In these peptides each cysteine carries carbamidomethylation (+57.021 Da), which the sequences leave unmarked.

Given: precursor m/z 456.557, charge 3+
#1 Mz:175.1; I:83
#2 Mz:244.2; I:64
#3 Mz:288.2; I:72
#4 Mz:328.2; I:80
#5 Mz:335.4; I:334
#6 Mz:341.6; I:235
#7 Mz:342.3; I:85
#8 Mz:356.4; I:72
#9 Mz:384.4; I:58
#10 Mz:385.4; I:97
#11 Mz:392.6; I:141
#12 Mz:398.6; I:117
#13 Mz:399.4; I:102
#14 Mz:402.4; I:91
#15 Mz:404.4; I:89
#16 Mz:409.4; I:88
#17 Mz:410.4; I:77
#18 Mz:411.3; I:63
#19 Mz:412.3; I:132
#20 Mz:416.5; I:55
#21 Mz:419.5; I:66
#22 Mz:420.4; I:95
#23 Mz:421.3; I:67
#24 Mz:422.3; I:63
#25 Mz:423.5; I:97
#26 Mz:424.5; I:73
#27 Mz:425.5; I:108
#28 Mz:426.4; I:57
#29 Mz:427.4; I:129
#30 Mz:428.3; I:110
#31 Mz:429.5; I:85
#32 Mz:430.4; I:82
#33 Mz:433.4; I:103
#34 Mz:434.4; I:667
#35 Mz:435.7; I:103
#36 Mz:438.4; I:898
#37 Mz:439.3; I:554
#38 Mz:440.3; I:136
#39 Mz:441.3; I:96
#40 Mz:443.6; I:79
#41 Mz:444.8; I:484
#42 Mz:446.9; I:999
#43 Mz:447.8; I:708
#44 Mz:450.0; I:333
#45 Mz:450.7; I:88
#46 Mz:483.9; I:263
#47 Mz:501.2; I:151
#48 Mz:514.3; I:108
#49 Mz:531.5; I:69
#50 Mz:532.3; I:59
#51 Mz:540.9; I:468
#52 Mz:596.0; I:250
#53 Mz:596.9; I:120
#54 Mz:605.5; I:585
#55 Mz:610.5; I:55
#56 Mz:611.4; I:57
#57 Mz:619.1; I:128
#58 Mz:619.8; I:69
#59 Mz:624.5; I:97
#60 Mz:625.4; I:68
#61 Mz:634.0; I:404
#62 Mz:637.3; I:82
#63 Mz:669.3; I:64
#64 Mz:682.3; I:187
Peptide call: TGENVANPAHTEK
Match probability: 99%
Chemical formula: C56H90N18O22; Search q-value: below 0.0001; Precursor neutral mass: 1366.649 Da; Residues the ladder does not order: P8-A9, H10-E12
Annotated peaks:
y8²⁺ 434.4
y11²⁺ 605.5
y10²⁺ 540.9
y12²⁺ 634.0
y9²⁺ 483.9
y6²⁺ 341.6
y6 682.3
b5 501.2
y7²⁺ 398.6
y4 514.3
precursor-H2O³⁺ 450.7
b3 288.2
b7-NH3 669.3
b12²⁺ 611.4

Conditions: Biological source: Magallana gigas. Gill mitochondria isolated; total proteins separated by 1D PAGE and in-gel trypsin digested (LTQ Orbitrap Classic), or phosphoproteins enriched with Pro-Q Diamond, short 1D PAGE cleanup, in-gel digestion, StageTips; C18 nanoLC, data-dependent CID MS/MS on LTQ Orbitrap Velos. Conditions of this sample: material: gill mitochondria; extract: phosphoprotein-enriched mitochondrial proteins. Cleavage enzyme: trypsin. Tandem mass spectra were obtained by CID. Fragment masses are of low resolution, good to about 0.5 m/z.